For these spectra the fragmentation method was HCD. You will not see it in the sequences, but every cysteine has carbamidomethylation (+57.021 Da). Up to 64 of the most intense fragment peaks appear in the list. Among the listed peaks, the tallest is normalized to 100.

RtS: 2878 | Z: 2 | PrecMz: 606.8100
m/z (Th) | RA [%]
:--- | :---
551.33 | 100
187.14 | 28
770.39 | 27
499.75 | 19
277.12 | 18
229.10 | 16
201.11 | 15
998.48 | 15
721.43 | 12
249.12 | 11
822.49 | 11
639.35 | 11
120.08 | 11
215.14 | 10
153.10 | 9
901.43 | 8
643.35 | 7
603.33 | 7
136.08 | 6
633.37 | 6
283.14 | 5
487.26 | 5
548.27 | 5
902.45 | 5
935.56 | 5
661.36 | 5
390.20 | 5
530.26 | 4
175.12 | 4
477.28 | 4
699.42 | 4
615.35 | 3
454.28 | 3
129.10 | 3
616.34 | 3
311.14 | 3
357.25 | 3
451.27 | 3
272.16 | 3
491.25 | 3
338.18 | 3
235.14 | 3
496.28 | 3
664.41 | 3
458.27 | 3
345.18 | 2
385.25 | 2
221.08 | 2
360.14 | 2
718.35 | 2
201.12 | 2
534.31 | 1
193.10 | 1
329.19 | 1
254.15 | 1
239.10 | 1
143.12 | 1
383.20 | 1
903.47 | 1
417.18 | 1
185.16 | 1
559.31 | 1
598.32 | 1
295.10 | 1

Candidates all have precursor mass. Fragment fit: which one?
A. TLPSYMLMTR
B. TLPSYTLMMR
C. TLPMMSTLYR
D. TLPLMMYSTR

Candidate C, TLPMMSTLYR. Matched b and y ions by option: 5 for A, 5 for B, 9 for C and 5 for D.

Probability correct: 0.99
Annotated peaks:
  136.08 Imm-Y
  175.12 y1
  187.14 a2
  215.14 b2
  338.18 y2
  360.14 internal PMM
  451.27 y3
  499.75 y8++
  639.35 y5
  770.39 y6
  901.43 y7
  998.48 y8